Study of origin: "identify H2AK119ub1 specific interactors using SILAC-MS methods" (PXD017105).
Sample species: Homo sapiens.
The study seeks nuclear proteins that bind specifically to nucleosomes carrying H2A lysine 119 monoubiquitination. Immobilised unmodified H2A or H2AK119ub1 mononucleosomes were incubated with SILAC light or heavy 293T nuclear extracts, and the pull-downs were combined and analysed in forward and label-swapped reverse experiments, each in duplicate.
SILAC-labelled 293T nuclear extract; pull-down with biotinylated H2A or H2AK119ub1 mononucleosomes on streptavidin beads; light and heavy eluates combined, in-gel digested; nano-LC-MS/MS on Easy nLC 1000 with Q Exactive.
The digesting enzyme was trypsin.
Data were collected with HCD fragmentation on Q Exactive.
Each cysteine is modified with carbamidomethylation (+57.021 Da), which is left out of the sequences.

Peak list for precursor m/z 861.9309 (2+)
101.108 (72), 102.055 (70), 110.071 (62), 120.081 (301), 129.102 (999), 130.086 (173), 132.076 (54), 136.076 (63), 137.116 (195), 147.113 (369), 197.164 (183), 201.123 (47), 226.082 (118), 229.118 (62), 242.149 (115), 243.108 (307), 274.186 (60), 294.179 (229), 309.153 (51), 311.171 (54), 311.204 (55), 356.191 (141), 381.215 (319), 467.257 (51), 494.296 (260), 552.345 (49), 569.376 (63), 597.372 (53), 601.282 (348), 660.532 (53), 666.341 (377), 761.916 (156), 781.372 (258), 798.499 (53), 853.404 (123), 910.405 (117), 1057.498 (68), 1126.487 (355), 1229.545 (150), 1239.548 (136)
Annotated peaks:
147.113: y1 +K
294.179: y2 +F
381.215: y3 +S
494.296: y4 +L
666.341: y6 +GD
781.372: y7 +N[Deamidated]
910.405: y8 +E
1126.487: y10 +SE
597.372: b5
1057.498: b9
1229.545: b11 +GD
129.102: y1-H2O
130.086: y1-NH3
467.257: b4-NH3
101.108: a1
569.376: a5
853.404: prec-NH3^2
201.123: int LS
229.118: int DL
242.149: int QL
243.108: int NQ
356.191: int INQ
102.055: Imm-E
120.081: Imm-F
Top candidate: KINQLSEEN[Deamidated]GDLSFK
P(correct): 99%
Mods: deamidation on N9
Calculated mass: 1721.8472 Da
Mass error: +0.0 ppm
Matched intensity: 75%
Bond coverage: 8 of 14
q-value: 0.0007
From protein: Nuclear mitotic apparatus protein 1 (NUMA1, Q14980)
Protein positions: 312-326
Taxon: Homo sapiens
Precursor neutral mass: 1721.847 Da